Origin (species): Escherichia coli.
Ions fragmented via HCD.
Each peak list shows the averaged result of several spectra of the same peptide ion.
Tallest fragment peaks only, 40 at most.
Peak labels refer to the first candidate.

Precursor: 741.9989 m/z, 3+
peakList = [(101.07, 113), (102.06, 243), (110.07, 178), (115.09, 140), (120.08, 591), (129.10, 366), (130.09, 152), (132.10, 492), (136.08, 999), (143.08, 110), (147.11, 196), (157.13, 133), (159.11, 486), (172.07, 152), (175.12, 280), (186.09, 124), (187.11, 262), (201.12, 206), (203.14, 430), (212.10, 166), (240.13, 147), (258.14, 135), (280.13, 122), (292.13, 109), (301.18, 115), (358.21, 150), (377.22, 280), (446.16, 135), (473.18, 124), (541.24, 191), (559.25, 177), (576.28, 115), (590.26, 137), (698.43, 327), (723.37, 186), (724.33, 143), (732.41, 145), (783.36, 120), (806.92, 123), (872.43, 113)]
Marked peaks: 132.10 y1, 203.14 y2, 590.26 b6, 473.18 b5-H2O, 240.13 int(LGS-H2O), 258.14 int(LGS), 292.13 int(GYA), 102.06 E immonium, 136.08 Y immonium
Peptide call: GM(ox)NTAVGDEGGYAPNLGSNAEAL (prob. 0.60)